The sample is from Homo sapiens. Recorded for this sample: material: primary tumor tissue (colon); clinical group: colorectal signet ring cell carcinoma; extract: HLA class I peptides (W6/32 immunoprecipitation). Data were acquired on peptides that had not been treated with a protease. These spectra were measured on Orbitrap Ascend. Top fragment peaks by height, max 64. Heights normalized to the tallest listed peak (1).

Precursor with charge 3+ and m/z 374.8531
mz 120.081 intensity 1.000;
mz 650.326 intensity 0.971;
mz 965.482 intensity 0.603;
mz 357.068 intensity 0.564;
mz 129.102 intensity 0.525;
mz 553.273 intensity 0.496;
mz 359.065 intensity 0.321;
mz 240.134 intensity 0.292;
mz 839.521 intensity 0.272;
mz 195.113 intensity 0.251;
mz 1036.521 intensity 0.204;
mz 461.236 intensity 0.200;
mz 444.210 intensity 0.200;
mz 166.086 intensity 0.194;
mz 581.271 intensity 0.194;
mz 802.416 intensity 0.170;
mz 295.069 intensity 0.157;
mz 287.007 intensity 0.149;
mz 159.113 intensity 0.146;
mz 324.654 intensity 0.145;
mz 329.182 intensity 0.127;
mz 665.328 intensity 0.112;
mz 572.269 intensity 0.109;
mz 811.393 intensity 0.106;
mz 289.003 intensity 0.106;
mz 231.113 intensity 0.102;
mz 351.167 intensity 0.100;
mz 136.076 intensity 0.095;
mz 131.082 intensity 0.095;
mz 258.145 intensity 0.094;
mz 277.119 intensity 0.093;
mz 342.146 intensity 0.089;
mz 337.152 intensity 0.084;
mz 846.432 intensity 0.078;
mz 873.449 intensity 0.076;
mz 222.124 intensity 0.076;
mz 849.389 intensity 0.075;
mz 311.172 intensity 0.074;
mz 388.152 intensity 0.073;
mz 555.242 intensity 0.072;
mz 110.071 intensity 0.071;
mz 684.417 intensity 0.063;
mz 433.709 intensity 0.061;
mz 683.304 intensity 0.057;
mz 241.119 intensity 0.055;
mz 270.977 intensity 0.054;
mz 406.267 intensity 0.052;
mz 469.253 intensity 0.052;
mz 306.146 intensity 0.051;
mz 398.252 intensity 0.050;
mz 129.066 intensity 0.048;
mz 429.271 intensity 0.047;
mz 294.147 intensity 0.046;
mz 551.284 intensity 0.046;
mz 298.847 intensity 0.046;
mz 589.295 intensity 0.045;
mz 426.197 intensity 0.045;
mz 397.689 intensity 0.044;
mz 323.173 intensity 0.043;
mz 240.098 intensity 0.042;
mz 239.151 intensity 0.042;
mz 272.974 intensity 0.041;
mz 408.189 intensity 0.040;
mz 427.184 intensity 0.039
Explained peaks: 166.086 -> y1 +F, 294.147 -> y2 +Q, 551.284 -> y4 +KE, 397.689 -> y6++ +DQ, 258.145 -> b2 +KE, 329.182 -> b3 +A, 444.210 -> b4 +D, 572.269 -> b5 +Q, 277.119 -> y2-NH3, 240.134 -> b2-H2O, 241.119 -> b2-NH3, 311.172 -> b3-H2O, 426.197 -> b4-H2O, 427.184 -> b4-NH3, 555.242 -> b5-NH3, 811.393 -> b7-H2O, 120.081 -> imm. F
Possible sequences: {"KEADQKEQF": 0.99}
Precursor mass error: +1.9 ppm
Matched intensity: 26%
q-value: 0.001
From protein: Fructose-2,6-bisphosphatase TIGAR (TIGAR, Q9NQ88)
Protein positions: 145-153
Precursor neutral mass: 1121.537 Da